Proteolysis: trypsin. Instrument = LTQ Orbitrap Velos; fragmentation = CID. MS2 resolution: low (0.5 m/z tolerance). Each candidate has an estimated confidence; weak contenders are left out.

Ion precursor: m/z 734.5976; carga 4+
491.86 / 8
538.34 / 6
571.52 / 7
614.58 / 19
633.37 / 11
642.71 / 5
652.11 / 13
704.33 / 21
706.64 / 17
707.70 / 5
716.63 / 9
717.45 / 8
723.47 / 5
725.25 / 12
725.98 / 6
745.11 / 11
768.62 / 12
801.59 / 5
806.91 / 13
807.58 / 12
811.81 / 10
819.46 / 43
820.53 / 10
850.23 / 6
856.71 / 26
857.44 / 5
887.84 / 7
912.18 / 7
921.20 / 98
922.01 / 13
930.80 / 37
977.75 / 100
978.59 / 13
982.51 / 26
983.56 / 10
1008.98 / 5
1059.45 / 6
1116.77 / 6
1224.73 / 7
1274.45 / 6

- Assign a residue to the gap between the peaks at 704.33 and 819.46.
  The step is 115.13; aspartate (D) has residue mass 115.03 and matches it.

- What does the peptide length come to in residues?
  Number of residues: 25.

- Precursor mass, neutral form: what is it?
  It is 2934.361 Da, since (m/z − 1.00728) × 4 gives that value.

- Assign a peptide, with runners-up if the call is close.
  * LSESAKGEKEEFNYVEIYDAEDIEK (prob. 99%)

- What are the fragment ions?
  491.86 y8++, 614.58 b16+++, 633.37 y5, 652.11 b17+++, 704.33 y6, 706.64 b18+++ or y17-NH3+++, 716.63 b13-H2O++, 725.25 b13++, 745.11 b19+++, 806.91 b14++, 811.81 b21+++, 819.46 y7, 820.53 y7 13C, 856.71 b15++, 921.20 b16++, 930.80 b24+++, 977.75 b17++, 982.51 y8, 983.56 y8 13C, 1116.77 b19++